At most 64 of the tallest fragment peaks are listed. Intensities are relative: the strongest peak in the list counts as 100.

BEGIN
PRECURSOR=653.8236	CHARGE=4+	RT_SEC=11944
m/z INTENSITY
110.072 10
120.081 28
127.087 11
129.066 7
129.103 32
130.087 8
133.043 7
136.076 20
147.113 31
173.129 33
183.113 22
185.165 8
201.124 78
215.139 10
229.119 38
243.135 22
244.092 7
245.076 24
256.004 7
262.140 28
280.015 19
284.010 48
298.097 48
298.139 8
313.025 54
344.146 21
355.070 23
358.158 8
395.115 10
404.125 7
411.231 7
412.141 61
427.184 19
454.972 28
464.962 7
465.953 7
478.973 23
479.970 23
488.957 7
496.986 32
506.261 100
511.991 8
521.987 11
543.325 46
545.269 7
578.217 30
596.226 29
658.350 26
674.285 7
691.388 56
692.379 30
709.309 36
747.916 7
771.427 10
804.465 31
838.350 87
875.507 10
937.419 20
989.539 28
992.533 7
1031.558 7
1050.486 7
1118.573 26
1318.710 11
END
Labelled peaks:
ion	m/z
y1	147.113
y2	262.140
y4	506.261
y6	691.388
y7	804.465
y8	875.507
y9	989.539
y10	1118.573
y11³⁺	411.231
y12	1318.710
b2	298.097
b3	412.141
b5	596.226
b6	709.309
b7	838.350
b8	937.419
y1-H2O	129.103
y1-NH3	130.087
b3-NH3	395.115
b5-H2O	578.217
a1	133.043
SL-CO internal	173.129
SL-H2O internal	183.113
SL internal	201.124
LE-CO internal	215.139
EV internal	229.119
LE internal	243.135
EN internal	244.092
ED internal	245.076
VED internal	344.146
imm H	110.072
imm F	120.081
Likeliest peptide: C[Carbamidomethyl]HNPSLEVEDLSLENAIGKPFDK, almost certain
Modified residues: carbamidomethylation on C1 | Formula: C113H178N30O39S | Calculated monoisotopic mass: 2611.2588 Da | Error: +2.5 ppm | From protein: DNA repair endonuclease XPF (ERCC4, Q92889) | Position in protein: 242-264 | Neutral mass: 2611.265 Da

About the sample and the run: Taxonomy: Homo sapiens. The sample: strain: HEK293T; material: cells; method: Q Exactive, data-dependent MS/MS. Protease used: trypsin. Ion dissociation was performed by HCD.